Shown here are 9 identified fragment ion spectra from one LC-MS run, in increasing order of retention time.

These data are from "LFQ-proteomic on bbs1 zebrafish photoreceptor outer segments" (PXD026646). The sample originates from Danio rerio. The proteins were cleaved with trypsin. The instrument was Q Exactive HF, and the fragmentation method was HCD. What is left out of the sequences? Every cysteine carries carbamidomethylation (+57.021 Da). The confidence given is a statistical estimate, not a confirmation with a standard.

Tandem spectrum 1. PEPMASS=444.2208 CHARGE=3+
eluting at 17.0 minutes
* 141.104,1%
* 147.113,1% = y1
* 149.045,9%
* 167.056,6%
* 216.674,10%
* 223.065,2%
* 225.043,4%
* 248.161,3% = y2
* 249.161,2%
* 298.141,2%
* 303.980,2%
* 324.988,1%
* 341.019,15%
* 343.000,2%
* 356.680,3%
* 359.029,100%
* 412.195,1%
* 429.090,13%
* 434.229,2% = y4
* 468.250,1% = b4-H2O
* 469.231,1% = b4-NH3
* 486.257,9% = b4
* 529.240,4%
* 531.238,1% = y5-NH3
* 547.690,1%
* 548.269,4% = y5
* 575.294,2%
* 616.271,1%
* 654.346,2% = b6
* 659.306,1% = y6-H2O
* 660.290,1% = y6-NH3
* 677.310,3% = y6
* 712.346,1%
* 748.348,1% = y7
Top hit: KEEVPAENGETK
Confidence in the match: 0.90

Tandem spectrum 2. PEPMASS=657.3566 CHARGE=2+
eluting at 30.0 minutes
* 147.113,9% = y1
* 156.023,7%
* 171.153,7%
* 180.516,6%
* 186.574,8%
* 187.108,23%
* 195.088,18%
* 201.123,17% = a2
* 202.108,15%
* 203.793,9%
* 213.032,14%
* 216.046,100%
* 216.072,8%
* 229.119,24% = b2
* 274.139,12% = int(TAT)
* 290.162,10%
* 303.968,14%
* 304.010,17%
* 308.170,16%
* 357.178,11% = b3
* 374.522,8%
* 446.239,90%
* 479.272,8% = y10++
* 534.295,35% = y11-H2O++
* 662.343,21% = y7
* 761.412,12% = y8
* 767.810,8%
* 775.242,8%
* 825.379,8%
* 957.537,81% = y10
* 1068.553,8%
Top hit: VEQPVVTATAGNK
Confidence in the match: 0.90

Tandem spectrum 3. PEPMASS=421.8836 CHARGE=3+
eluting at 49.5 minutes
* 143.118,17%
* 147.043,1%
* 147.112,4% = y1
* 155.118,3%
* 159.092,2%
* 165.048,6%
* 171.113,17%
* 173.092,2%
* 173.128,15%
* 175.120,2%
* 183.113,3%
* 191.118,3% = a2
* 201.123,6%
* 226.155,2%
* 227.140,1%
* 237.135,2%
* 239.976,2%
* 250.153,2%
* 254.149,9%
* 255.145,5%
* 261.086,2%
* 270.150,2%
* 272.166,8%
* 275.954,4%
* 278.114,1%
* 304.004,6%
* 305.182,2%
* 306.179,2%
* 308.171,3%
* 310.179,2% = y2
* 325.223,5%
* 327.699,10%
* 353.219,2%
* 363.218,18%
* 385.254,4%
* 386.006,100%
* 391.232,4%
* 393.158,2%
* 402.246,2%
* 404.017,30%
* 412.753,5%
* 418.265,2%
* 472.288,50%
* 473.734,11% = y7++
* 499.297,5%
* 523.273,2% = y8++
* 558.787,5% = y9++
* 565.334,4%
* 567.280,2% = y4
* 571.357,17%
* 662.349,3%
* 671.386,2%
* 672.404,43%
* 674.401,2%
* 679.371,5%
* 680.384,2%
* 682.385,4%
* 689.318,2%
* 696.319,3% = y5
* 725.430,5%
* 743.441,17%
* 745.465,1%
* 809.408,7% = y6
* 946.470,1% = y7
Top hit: FAVHLEEQYK
Confidence in the match: 0.90
Looks chimeric with: VATVSLPR (2+), giving b2 (171.113) | y1 (175.120) | y3 (385.254) | y4 (472.288) | y5 (571.357) | y6 (672.404) | y7 (743.441)

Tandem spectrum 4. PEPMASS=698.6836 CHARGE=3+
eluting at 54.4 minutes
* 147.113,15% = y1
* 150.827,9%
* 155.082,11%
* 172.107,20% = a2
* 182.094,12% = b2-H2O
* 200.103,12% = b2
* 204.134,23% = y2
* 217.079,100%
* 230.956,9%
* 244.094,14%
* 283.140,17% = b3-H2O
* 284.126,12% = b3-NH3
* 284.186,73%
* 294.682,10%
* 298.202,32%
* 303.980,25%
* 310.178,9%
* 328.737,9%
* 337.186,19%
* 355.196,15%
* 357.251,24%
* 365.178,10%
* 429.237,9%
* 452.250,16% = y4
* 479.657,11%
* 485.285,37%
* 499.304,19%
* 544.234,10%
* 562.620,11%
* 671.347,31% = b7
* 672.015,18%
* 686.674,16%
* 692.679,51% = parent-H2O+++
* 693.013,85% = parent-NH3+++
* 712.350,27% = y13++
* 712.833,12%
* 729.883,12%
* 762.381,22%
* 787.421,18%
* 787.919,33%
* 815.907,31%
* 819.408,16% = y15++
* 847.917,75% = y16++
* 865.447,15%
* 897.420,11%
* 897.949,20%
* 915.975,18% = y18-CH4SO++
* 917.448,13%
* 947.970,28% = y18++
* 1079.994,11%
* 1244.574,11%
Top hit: QATVGDVNTARPGM[+15.9949]LDFTGK
Confidence in the match: 0.90

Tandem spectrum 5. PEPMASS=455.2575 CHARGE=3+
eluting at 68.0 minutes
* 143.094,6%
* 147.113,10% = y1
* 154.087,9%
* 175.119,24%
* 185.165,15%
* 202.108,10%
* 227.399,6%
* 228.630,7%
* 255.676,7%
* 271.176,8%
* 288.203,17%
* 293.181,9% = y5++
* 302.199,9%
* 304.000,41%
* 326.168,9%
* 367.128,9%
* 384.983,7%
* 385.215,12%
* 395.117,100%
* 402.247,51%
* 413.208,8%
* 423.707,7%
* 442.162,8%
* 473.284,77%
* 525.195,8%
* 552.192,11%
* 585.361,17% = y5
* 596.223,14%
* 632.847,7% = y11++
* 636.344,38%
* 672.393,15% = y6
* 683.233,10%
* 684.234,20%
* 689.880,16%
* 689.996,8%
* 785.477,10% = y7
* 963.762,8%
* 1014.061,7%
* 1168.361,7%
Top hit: VDNHLLSPDILK
Confidence in the match: 0.90

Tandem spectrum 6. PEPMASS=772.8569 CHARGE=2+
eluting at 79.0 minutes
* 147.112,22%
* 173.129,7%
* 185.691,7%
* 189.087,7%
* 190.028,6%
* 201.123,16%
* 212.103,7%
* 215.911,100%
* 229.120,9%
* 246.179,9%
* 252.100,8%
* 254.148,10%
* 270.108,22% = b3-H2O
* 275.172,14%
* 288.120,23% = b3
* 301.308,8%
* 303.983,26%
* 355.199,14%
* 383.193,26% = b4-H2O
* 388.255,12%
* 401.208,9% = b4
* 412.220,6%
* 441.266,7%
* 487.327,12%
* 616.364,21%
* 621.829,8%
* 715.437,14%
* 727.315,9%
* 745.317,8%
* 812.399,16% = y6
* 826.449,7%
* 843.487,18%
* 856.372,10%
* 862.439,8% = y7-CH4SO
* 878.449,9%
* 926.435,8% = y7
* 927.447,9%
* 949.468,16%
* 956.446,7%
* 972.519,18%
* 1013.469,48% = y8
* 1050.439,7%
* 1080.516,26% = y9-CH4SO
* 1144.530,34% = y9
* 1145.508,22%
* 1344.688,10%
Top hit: EASIMSNFM[+15.9949]ETLR
Confidence in the match: 0.90
Looks chimeric with: ESALTNEEVGSDLEQVEVLQK (3+), giving y1 (147.112) | y2 (275.172) | y3 (388.255) | y4 (487.327) | y5 (616.364) | y6 (715.437)

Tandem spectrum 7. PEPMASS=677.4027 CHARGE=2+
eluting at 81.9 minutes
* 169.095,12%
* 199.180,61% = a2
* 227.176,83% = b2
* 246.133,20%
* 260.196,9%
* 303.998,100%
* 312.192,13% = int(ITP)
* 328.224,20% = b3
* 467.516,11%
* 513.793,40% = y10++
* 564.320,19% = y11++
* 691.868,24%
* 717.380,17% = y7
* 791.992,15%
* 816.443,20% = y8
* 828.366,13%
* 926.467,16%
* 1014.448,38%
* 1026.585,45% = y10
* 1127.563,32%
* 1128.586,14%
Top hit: IITPLVSLDTPGK
Confidence in the match: 0.90

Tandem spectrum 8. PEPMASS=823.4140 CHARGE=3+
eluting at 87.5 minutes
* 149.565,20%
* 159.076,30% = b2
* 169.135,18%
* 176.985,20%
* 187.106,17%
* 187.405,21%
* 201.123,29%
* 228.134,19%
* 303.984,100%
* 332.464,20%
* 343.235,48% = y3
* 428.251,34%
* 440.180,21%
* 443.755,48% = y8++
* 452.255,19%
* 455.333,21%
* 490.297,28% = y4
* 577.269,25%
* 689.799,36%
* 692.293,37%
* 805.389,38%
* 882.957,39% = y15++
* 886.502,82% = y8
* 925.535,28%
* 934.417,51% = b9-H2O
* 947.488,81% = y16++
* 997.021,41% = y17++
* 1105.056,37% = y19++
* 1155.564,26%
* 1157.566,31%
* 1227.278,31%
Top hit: TGTSEVEFTYRDPVPEAVFPVK
Confidence in the match: 0.90

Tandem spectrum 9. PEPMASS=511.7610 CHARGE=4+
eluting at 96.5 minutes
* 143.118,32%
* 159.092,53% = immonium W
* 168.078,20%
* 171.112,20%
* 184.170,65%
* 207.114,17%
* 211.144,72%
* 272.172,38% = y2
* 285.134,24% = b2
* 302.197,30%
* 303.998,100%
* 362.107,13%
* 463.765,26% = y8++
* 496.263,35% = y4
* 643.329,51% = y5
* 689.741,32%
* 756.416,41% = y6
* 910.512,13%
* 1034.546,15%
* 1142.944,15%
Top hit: FHEFLGNSWGILFSHPR
Confidence in the match: 0.90